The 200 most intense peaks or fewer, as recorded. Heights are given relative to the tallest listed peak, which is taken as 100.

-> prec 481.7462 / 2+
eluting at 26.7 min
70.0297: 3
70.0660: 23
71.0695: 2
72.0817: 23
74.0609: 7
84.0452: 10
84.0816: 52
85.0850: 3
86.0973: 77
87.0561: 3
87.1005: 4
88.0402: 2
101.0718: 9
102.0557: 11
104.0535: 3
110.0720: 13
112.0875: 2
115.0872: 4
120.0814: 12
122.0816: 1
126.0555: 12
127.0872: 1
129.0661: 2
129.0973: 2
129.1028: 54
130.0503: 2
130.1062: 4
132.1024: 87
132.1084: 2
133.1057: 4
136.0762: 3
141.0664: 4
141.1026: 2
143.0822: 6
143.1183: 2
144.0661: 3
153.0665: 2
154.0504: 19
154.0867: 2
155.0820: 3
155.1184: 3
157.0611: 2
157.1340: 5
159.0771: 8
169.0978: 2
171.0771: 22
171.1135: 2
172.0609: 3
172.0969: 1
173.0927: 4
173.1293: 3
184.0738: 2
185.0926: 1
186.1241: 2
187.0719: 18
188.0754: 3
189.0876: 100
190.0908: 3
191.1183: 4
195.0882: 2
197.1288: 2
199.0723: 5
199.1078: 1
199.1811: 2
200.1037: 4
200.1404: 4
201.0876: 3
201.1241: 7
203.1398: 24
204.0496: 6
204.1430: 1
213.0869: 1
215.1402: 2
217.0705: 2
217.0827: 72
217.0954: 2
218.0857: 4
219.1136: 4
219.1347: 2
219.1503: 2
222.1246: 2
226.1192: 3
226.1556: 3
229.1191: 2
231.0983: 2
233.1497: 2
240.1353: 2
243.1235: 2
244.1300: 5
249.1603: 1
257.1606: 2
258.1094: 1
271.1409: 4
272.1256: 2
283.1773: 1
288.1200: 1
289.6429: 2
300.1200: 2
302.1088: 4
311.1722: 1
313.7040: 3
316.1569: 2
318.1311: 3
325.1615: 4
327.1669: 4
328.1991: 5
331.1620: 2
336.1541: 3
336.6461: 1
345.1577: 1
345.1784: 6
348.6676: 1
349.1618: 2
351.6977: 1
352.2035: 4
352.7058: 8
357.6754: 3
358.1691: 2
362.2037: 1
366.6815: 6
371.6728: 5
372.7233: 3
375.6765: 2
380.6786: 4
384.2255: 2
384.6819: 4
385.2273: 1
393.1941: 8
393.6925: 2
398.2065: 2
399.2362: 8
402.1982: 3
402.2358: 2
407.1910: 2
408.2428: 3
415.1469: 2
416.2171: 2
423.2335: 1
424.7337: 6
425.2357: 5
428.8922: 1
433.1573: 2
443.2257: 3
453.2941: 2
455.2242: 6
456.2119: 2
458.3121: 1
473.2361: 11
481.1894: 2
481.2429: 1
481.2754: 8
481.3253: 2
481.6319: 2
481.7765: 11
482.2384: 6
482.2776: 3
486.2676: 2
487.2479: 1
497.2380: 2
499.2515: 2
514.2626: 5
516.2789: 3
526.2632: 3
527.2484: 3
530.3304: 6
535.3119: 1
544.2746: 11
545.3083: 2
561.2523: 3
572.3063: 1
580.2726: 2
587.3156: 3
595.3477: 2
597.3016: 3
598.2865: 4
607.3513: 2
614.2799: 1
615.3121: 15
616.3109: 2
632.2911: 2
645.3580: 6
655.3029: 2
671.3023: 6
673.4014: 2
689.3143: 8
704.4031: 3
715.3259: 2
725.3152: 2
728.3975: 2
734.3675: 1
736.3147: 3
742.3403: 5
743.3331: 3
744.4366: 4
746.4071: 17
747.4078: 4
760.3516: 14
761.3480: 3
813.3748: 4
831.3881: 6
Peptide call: SETDKQAAL 0.98
Elemental formula: C39H67N11O17
Monoisotopic mass: 961.4716 Da
Share of listed intensity explained: 53%
Stretches of unproven order: S1-E2
Labelled peaks: 74.0609 Imm-T; 84.0452 Imm-E-18; 84.0816 Imm-K-17; 85.0850 Imm-K-17 M+1; 86.0973 Imm-L/I; 87.1005 Imm-L/I M+1; 88.0402 Imm-D; 101.0718 Imm-Q; 102.0557 Imm-E; 115.0872 internal AA-28; 132.1024 y1; 133.1057 y1 M+1; 143.0822 internal AA; 189.0876 a2; 190.0908 a2 M+1; 199.0723 b2-18; 200.1037 internal QA; 203.1398 y2; 204.1430 y2 M+1; 213.0869 internal ET-18; 217.0827 b2; 218.0857 b2 M+1; 231.0983 internal ET; 244.1300 internal DK; 257.1606 internal KQ; 271.1409 internal QAA; 272.1256 b5-18(2+); 300.1200 b3-18; 318.1311 b3; 327.1669 internal TDK-18; 328.1991 internal KQA; 336.1541 b6-18(2+); 336.6461 b6-17(2+); 345.1577 b6(2+); 345.1784 internal TDK; 371.6728 b7-18(2+); 380.6786 b7(2+); 384.2255 y4-18; 385.2273 y4-18 M+1; 399.2362 internal KQAA; 402.2358 y4; 407.1910 b8-18(2+); 415.1469 b4-18; 433.1573 b4; 443.2257 internal DKQA; 473.2361 precursor-17(2+); 530.3304 y5; 561.2523 b5; 645.3580 y6; 671.3023 b6-18; 689.3143 b6; 728.3975 y7-18; 742.3403 b7-18; 746.4071 y7; 747.4078 y7 M+1; 760.3516 b7; 761.3480 b7 M+1; 813.3748 b8-18; 831.3881 b8

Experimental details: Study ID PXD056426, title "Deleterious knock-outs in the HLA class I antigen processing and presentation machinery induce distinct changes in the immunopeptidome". Origin (species): Homo sapiens. HLA-I complexes immunoprecipitated with cross-linked W6/32 antibody from 10^8 cells, C18 desalting, iRT spike-in; Easy-nLC 1200 with 450 mm C18 column, 120 min gradient, Q Exactive HF-X, DDA Top20 and DIA. Proteolytic digestion was not part of the sample preparation. Fragmentation = HCD.